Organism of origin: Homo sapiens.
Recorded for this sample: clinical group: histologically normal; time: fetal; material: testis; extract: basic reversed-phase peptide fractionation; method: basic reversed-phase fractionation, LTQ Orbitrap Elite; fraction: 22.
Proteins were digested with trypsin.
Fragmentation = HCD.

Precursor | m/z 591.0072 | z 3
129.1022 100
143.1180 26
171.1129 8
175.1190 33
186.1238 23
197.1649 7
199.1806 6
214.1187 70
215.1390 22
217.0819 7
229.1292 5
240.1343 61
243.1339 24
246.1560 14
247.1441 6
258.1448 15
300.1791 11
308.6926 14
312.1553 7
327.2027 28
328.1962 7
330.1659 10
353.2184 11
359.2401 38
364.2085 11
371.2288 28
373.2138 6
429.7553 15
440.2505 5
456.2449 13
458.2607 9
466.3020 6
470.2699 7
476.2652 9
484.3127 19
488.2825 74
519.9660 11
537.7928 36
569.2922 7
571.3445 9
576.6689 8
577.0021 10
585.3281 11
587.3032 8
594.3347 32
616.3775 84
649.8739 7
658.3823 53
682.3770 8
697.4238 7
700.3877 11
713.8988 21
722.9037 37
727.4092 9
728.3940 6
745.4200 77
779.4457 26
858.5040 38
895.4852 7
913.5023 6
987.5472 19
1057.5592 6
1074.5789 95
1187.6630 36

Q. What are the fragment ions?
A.
175.1190 → y1 +R
246.1560 → y2 +A
359.2401 → y3 +I
488.2825 → y4 +E
616.3775 → y5 +K
308.6926 → y5++
745.4200 → y6 +E
373.2138 → y6++
858.5040 → y7 +I
429.7553 → y7++
987.5472 → y8 +E
1074.5789 → y9 +S
537.7928 → y9++
1187.6630 → y10 +I
594.3347 → y10++
658.3823 → y11++ +K
722.9037 → y12++ +E
779.4457 → y13++ +L
519.9660 → y13+++
214.1187 → b2 +(+43.01)-GI
327.2027 → b3 +L
456.2449 → b4 +E
697.4238 → b6 +KI
913.5023 → b8 +SE
229.1292 → y2-NH3
470.2699 → y4-H2O
300.1791 → y5-NH3++
727.4092 → y6-H2O
728.3940 → y6-NH3
364.2085 → y6-H2O++
1057.5592 → y9-NH3
649.8739 → y11-NH3++
713.8988 → y12-H2O++
895.4852 → b8-H2O
186.1238 → a2
585.3281 → prec-NH3+++
215.1390 → internal-LE-CO
217.0819 → internal-SE
240.1343 → internal-EK-H2O
243.1339 → internal-LE
258.1448 → internal-EK
312.1553 → internal-ISE-H2O
330.1659 → internal-ISE
353.2184 → internal-LEK-H2O
371.2288 → internal-LEK
458.2607 → internal-EKIS
484.3127 → internal-ILEK

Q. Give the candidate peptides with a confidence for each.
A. (+43.01)-GILEKISEIEKEIAR
Match probability: 99%